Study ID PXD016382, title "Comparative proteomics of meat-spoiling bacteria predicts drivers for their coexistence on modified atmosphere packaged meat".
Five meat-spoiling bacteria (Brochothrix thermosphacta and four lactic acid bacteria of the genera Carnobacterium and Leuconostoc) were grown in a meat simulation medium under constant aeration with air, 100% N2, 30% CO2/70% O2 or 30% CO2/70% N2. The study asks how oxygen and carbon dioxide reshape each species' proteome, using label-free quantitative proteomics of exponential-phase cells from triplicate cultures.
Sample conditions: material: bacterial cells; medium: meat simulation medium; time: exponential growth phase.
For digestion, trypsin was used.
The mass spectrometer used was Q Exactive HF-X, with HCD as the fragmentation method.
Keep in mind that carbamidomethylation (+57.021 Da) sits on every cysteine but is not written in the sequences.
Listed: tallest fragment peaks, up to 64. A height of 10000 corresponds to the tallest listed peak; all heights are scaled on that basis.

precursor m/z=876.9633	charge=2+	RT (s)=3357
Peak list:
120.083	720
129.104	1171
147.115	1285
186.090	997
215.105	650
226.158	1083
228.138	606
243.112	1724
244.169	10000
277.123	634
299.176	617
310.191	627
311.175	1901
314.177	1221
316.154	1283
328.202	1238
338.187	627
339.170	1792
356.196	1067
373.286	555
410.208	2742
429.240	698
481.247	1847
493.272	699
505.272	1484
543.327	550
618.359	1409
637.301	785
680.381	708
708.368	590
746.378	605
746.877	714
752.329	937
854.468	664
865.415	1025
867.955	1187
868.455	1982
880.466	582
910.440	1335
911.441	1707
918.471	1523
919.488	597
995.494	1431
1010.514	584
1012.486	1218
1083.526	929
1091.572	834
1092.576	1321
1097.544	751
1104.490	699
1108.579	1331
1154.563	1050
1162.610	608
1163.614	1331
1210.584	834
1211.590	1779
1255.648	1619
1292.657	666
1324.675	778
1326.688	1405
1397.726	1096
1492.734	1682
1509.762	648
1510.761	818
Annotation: 147.115 (y1); 244.169 (y2); 543.327 (y5); 680.381 (y6); 880.466 (y8); 995.494 (y9); 1108.579 (y10); 1255.648 (y11); 1326.688 (y12); 1397.726 (y13); 186.090 (b2); 243.112 (b3); 356.196 (b4); 1509.762 (b15); 129.104 (y1-H2O); 226.158 (y2-H2O); 338.187 (b4-H2O); 339.170 (b4-NH3); 410.208 (b5-NH3); 481.247 (b6-NH3); 1492.734 (b15-NH3); 746.378 (b15-H2O++); 328.202 (a4); 867.955 (precursor-H2O++); 868.455 (precursor-NH3++); 228.138 (internal-GGI); 299.176 (internal-GGIA); 120.083 (imm F); 746.877 (b15-H2O++ isotope); 1510.761 (b15 isotope)
Proposed sequence: QGGIAAFIDAEHALDPK
Chance of being right: 0.99
Competing matches: none found
Mods: none
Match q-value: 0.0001
Protein: Protein RecA (recA, A0AAW9K4X1)
Position in protein: 85-101
Observed mass: 1751.912 Da
Order not shown by the fragments: Q1-G2, A10-E11, A13-D15
Probably mixed in: VDVFEAGDIVDVTGTSK (2+), giving 215.105 (b2); 314.177 (b3); 493.272 (y5); 1091.572 (y11); 1162.610 (y12)